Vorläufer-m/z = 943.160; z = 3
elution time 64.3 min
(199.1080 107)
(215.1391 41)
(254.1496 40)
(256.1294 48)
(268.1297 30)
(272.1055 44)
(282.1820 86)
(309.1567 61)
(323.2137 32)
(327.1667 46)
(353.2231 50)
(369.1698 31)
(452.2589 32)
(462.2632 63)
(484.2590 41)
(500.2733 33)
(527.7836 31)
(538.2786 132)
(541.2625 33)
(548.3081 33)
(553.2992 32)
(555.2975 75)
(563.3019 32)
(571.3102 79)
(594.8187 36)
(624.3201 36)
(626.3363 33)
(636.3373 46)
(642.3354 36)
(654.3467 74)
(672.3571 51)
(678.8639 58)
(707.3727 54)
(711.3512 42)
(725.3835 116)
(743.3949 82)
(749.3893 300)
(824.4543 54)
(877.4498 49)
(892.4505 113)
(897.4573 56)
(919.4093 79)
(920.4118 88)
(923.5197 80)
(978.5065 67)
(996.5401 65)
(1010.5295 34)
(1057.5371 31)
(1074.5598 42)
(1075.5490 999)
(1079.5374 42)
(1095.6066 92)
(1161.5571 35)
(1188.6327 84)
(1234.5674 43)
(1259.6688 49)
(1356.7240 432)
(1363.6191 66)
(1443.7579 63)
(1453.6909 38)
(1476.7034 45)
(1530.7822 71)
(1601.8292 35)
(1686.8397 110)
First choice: TAPTSTIAPGVVMASSPALPTQPAEEAAR[Label:13C(6)] 98%
Modified residues: a heavy SILAC label on R29 | Formula: C115[13C]6H201N33O42S | Calculated mass: 2826.4529 Da | Bonds covered: 15 of 28 | Residues whose order the peaks leave open: T1-I7, P9-V11, P20-T21, P23-E25, A27-R29
Peaks accounted for: 199.1080 -> PT internal | 215.1391 -> TI internal | 254.1496 -> PGV internal | 256.1294 -> SPA internal | 282.1820 -> IAP internal | 309.1567 -> PTQ-H2O internal | 323.2137 -> y3 | 327.1667 -> PTQ internal | 452.2589 -> y4 | 484.2590 -> PGVVM internal | 500.2733 -> PTSTI internal | 538.2786 -> y10 2+ | 541.2625 -> b6-H2O | 555.2975 -> PGVVMA internal | 571.3102 -> PTSTIA internal | 594.8187 -> y11 2+ | 654.3467 -> b7-H2O | 672.3571 -> b7 | 678.8639 -> y13 2+ | 725.3835 -> b8-H2O | 743.3949 -> b8 | 749.3893 -> y7 | 877.4498 -> y8 | 996.5401 -> b11 | 1057.5371 -> y10-H2O | 1075.5490 -> y10 | 1095.6066 -> b12 | 1188.6327 -> y11 | 1259.6688 -> y12 | 1356.7240 -> y13 | 1443.7579 -> y14 | 1530.7822 -> y15 | 1601.8292 -> y16

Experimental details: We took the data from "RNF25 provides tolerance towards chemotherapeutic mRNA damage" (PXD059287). Taxonomy: Homo sapiens. Experimental condition: strain: HAP1; material: cells; dose: 5 µM; time: 4 hours; extract: diGly (ubiquitin remnant) peptide enrichment. Digestion enzyme: trypsin. Instrument: Q Exactive Plus; fragmentation: HCD.